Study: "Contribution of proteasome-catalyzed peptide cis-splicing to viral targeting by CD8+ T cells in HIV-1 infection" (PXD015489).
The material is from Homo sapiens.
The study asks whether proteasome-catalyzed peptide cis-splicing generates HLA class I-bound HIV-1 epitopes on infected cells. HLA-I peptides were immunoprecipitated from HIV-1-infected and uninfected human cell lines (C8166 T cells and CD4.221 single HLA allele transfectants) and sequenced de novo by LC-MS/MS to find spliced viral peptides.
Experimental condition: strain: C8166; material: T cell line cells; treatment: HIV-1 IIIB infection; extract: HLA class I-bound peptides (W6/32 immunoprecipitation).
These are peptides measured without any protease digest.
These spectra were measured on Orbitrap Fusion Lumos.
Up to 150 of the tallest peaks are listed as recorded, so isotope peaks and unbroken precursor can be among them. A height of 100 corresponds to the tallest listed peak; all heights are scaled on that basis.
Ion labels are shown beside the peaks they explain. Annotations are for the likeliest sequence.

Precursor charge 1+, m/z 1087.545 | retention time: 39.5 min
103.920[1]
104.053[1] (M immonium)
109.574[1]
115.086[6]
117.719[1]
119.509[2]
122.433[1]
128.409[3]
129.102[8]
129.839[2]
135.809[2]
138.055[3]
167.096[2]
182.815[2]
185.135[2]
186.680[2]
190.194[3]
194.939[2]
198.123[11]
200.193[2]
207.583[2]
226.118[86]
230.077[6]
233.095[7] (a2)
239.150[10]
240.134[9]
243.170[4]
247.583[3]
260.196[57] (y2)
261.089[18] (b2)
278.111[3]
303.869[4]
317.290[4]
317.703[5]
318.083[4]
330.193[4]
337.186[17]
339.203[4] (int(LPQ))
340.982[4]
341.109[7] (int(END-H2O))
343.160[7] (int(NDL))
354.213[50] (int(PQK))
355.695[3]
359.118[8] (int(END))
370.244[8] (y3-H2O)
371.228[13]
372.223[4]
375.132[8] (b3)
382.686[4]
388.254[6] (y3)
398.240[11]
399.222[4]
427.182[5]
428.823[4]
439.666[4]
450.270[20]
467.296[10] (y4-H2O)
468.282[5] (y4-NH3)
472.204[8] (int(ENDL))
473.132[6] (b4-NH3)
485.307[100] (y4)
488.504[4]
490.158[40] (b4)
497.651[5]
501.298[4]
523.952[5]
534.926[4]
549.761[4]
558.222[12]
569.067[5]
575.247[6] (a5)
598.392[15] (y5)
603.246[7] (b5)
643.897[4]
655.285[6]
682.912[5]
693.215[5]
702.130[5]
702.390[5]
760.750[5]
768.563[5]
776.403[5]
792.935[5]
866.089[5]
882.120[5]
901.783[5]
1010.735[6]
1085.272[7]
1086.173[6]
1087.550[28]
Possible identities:
#1 MENDLPQKI: 0.99
Mods: none; Monoisotopic mass: 1086.5379 Da; Matched intensity: 46%; Cleavages seen: 6 of 8; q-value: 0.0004; Source protein: Lymphocyte function-associated antigen 3 (CD58, P19256); Position in protein: 177-185; Species: Homo sapiens; Observed mass: 1086.538 Da; Order taken from the database: M1-E2, K8-I9